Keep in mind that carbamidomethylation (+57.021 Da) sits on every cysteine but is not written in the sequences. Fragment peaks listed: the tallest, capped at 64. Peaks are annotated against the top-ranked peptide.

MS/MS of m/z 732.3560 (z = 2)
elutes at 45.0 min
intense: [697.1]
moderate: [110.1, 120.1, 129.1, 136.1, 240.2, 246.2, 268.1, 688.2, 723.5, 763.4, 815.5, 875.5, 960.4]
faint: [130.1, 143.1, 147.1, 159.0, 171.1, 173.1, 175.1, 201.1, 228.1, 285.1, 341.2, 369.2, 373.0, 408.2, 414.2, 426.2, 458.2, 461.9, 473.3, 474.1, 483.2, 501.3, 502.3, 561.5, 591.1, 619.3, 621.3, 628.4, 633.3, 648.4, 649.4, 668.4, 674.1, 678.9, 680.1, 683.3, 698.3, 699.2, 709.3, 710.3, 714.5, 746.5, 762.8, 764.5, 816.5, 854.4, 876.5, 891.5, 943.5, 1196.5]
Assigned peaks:
815.5: y8
246.2: y2
240.2: a2
136.1: Imm-Y
723.5: parent-H2O++
268.1: b2
408.2: y8++
501.3: b4-NH3
746.5: b6
649.4: b5
816.5: y8 M+1
1196.5: y11
621.3: a5
414.2: b3-NH3
Putative peptide: [-17.0265]-QRYSMPGTLNSRA - moderate, 75%; else VAGM[+15.9949]DVELTVEER - very weak, 5%; else other - very weak, 20%
Precursor neutral mass: 1462.697 Da

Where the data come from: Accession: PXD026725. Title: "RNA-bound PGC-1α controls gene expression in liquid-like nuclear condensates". Species: Mus musculus. The proteins had been digested by trypsin. Fragment masses are of low resolution, good to about 0.5 m/z.